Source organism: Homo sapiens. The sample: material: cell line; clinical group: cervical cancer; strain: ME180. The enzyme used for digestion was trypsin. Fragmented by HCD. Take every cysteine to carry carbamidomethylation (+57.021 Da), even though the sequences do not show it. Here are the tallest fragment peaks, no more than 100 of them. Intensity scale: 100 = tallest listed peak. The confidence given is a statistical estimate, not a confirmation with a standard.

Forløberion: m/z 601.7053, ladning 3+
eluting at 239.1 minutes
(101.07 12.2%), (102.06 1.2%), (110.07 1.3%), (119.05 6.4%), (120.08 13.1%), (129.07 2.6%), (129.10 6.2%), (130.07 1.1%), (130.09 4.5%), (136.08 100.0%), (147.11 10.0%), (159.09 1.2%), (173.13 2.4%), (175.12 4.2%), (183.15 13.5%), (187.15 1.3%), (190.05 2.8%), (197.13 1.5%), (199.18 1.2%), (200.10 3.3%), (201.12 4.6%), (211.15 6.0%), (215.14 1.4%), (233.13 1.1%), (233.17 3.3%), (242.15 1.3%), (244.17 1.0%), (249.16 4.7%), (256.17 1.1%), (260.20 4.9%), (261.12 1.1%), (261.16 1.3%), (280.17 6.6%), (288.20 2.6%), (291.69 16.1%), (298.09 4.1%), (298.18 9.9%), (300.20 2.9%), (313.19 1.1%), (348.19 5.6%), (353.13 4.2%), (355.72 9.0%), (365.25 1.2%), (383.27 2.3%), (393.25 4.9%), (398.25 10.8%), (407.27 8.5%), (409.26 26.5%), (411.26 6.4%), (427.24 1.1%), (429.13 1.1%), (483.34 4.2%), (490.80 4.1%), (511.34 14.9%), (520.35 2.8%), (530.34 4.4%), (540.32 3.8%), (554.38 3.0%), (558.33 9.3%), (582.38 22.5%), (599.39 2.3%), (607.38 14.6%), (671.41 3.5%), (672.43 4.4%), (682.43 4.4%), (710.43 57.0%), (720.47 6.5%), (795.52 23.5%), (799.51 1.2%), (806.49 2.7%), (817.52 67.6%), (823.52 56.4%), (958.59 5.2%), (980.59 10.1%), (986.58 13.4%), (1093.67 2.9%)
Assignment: RLQIAQLYPISIFIK - 99%
Modifications: none | Elemental formula: C87H143N21O20 | Calculated monoisotopic mass: 1802.0818 Da | Explained intensity: 89% | Cleavages seen: 12 of 14 | From protein: Disks large homolog 1 (DLG1, Q12959) | Protein's organism: Homo sapiens | Neutral mass: 1802.094 Da | Order taken from the database: R1-Q3
Interpreted peaks: immonium Q (101.07), immonium F (120.08), y1-H2O (129.10), y1-NH3 (130.09), immonium Y (136.08), y1 (147.11), internal IS-CO (173.13), internal PI-CO (183.15), internal AQ (200.10), internal IS (201.12), internal PI (211.15), internal YP-CO (233.13), internal IF-CO (233.17), internal LQ (242.15), b4^2 (256.17), y2 (260.20), internal YP (261.12), internal IF (261.16), internal PIS-H2O (280.17), b5^2 (291.69), internal PIS (298.18), internal QIA (313.19), internal SIF (348.19), b6^2 (355.72), b3 (398.25), y3 (407.27), y7^2 (409.26), internal PISI (411.26), a4 (483.34), y8^2 (490.80), b4 (511.34), y4 (520.35), a5 (554.38), internal PISIF (558.33), b5 (582.38), y5 (607.38), internal PISIFI (671.41), b6 (710.43), y6 (720.47), a7 (795.52), y7-H2O (799.51), b7-NH3 (806.49), y7 (817.52), b7 (823.52), a8 (958.59), y8 (980.59), b8 (986.58), y9 (1093.67)